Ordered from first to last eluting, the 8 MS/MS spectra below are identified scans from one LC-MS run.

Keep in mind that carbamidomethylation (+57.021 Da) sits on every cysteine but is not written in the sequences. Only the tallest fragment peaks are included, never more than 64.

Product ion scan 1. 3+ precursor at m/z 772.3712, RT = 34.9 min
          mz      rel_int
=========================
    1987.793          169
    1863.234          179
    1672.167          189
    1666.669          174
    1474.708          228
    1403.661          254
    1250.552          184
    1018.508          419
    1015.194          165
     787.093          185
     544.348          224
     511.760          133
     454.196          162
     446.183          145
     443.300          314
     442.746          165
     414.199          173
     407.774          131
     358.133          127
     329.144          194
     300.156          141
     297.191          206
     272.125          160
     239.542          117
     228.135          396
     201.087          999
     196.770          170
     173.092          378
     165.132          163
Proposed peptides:
  AEVQAEAAAADNGVEETDTPAKK, good
Neutral mass: 2314.092 Da
Interpreted peaks:
b2 201.087
y9 1018.508
VQ internal 228.135
a2 173.092
y4 443.300
y13 1403.661
y14 1474.708
y5 544.348
PAK internal 297.191
QAE internal 329.144
AEA internal 272.125
b3 300.156

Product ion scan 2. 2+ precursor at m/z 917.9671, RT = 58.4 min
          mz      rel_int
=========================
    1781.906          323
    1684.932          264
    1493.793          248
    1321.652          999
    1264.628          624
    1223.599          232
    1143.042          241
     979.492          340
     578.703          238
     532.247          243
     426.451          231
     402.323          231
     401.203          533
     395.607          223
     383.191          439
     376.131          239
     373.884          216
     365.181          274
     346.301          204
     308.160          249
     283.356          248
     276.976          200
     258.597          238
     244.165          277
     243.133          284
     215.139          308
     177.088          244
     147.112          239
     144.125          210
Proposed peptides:
  EITGIGPSTTTETETVAK, good
Neutral mass: 1833.920 Da
Interpreted peaks:
y13 1321.652
y12 1264.628
b4 401.203
b4-18 383.191
y9 979.492
a2 215.139
b2 243.133
y1 147.112

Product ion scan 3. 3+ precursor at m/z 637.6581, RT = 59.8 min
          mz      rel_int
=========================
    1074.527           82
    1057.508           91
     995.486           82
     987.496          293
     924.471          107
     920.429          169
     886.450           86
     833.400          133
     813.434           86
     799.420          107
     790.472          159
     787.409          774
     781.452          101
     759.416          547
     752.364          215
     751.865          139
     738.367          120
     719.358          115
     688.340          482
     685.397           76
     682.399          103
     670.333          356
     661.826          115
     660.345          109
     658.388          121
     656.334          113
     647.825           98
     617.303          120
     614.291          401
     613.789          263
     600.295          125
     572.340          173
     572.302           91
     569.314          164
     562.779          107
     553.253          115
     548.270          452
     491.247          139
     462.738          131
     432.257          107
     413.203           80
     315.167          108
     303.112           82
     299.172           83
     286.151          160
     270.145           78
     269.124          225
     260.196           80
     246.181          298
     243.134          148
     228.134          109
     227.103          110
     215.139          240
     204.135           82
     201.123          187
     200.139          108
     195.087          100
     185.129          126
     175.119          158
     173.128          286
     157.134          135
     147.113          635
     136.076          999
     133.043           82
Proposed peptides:
  ERPAYAVHGNMLYYVK, firm
Neutral mass: 1909.952 Da
Interpreted peaks:
immonium Y 136.076
b7 787.409
y1 147.113
a7 759.416
b6 688.340
b10^2 548.270
b12^2 670.333
y2 246.181
y8 987.496
b11^2 613.789
b2-17 269.124
b13^2 M+1 752.364
b2 286.151
b13^2 751.865
b9^2 491.247
b14^2 833.400
b8^2 462.738
b5 617.303
a6 660.345
y9^2 562.779
b8 924.471
HG internal 195.087
y4 572.302
GNM internal 303.112
y5 685.397

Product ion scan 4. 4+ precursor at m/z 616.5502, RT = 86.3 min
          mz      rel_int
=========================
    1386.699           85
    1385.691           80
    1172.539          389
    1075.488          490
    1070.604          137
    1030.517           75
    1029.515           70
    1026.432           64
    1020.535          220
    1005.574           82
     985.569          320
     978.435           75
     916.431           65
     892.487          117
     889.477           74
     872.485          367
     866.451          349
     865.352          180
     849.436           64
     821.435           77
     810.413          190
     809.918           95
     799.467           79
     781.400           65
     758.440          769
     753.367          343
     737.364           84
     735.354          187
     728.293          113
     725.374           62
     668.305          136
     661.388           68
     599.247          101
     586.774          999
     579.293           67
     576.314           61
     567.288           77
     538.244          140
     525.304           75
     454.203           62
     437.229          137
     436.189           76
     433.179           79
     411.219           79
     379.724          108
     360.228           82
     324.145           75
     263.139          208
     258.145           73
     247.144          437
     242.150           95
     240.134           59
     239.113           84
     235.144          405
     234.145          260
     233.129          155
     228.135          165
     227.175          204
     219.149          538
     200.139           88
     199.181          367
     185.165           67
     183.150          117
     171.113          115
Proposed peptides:
  LWHTTNIYVYPPLHEYCEK, firm
Neutral mass: 2462.172 Da
Interpreted peaks:
y9^2 586.774
y8 1075.488
y9 1172.539
b7 866.451
b6 753.367
b6-18 735.354
y6 865.352
y8^2 538.244
b3 437.229
y10^2 668.305
y5 728.293
y4 599.247
PPLHEY internal 737.364
y6^2 433.179
y3 436.189
y7 978.435
b8 M+1 1030.517
y2-18 258.145
b8 1029.515
a6 725.374
HTTN internal 454.203

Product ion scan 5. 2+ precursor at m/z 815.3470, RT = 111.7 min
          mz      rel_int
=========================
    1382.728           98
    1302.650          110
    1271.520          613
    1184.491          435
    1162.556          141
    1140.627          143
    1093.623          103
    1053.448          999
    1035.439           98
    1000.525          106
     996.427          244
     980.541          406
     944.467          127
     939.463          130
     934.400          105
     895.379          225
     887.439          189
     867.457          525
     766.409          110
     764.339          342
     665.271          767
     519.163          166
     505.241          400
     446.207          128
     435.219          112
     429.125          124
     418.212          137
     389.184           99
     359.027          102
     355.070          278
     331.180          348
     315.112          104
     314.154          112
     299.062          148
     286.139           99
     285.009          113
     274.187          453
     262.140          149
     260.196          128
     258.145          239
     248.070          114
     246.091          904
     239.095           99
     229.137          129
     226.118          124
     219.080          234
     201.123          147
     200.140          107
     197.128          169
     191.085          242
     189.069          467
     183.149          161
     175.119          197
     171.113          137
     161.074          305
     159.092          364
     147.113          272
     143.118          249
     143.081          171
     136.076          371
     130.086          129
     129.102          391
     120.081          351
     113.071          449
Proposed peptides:
  GMGLSMGTMVCGWDK, firm
Neutral mass: 1628.679 Da
Interpreted peaks:
y9 1053.448
b3 246.091
y5 665.271
y11 1271.520
b2 189.069
y10 1184.491
y4 505.241
y1-18 129.102
immonium W 159.092
y6 764.339
a2 161.074
y1 147.113
GL-28 internal 143.118
y8 996.427
SM-28 internal 191.085
GLS internal 258.145
SM internal 219.080
y7 895.379
CGWD internal 519.163
y2 262.140
LS internal 201.123
a5 418.212
GL internal 171.113
y1-17 130.086
b5 446.207
MGLS internal 389.184
y9-18 1035.439

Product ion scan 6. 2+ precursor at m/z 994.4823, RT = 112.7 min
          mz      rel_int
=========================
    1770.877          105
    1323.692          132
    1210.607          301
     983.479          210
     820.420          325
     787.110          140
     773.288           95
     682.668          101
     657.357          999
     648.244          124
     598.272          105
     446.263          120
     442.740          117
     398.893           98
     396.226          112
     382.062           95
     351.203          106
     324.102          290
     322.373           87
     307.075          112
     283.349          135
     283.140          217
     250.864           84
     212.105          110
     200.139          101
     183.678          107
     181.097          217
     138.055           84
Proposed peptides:
  YCLNNINIYYPNALDK, good
Neutral mass: 1986.950 Da
Interpreted peaks:
y6 657.357
y7 820.420
y10 1210.607
b2 324.102
PNA internal 283.140
y8 983.479
y11 1323.692
b5-17 648.244
y4 446.263
PNAL internal 396.226
PN internal 212.105

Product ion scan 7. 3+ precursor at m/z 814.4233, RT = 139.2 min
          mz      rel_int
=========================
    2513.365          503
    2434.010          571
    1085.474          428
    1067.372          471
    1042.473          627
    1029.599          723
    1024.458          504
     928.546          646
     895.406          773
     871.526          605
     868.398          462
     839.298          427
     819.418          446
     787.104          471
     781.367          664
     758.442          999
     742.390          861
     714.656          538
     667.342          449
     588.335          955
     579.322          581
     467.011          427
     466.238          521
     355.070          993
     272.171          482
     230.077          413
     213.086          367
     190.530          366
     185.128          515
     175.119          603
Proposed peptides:
  HGICVVDNFLGAETGLGILDNVK, good
Neutral mass: 2440.248 Da
Interpreted peaks:
y7 758.442
y5 588.335
b8 895.406
y10 1029.599
b7 781.367
y9 928.546
b9 1042.473
y8 871.526
b9-18 1024.458

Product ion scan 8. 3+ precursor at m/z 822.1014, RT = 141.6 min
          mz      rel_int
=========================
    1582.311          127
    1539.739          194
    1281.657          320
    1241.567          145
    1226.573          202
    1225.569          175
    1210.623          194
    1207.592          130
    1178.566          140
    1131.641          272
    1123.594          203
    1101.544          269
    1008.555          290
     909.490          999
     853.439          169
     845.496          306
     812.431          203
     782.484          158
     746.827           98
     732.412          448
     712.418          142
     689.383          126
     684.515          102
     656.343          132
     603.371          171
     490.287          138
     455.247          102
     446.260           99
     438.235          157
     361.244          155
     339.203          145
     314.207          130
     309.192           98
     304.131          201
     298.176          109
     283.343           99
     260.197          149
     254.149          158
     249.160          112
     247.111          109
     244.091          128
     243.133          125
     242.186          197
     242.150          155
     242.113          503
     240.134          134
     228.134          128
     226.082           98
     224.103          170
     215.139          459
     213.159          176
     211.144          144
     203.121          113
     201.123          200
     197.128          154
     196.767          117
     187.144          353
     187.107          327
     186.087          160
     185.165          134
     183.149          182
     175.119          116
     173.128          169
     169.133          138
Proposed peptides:
  KLIEEVEEMLNNLPGVTSVHGR, good
Neutral mass: 2463.282 Da
Interpreted peaks:
y9 909.490
b9 1101.544
y8 812.431
b2 242.186
b6 712.418
b3-18^2 169.133
y6 656.343
y1 175.119
b5-18^2 298.176
y9^2 455.247

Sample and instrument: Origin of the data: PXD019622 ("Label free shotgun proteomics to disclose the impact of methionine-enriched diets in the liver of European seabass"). The sample was taken from Dicentrarchus labrax. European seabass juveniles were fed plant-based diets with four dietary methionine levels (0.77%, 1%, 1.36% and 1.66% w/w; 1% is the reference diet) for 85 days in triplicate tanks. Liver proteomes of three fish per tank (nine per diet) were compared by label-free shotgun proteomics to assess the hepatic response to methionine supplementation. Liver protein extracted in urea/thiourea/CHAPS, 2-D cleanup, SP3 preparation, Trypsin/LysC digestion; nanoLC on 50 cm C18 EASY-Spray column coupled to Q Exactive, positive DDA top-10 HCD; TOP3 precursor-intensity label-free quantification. Enzyme used for proteolysis: trypsin. The instrument used was Q Exactive.